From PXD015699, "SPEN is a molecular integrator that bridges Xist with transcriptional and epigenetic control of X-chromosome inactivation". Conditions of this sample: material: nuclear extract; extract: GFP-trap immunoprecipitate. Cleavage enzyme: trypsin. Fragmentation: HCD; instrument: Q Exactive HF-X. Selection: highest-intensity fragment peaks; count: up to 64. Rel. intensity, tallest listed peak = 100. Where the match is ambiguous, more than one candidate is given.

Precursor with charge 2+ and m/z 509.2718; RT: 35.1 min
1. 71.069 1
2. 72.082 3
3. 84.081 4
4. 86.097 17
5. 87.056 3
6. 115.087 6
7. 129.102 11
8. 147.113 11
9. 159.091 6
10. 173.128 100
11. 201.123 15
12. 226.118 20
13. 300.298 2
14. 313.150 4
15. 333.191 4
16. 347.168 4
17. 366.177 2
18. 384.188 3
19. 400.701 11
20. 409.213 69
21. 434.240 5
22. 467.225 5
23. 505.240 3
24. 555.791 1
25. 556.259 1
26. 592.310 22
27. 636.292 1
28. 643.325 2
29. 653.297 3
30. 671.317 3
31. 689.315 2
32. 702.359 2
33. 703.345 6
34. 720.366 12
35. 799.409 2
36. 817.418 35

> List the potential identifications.
SIPQSATWK (confidence 99%)

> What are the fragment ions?
K-NH3 immonium at 84.08, L/I immonium at 86.10, y1-H2O at 129.10, y1 at 147.11, W immonium at 159.09, a2 at 173.13, b2 at 201.12, PQ internal at 226.12, PQS internal at 313.15, y2 at 333.19, PQSA internal at 384.19, y7-NH3 2+ at 400.70, y7 2+ at 409.21, y3 at 434.24, y5 at 592.31, PQSATW internal at 671.32, y6-H2O at 702.36, y6-NH3 at 703.35, y6 at 720.37, y7-H2O at 799.41, y7 at 817.42

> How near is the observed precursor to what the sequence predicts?
From the calculated m/z, 509.2718, an error of 0.0 ppm follows.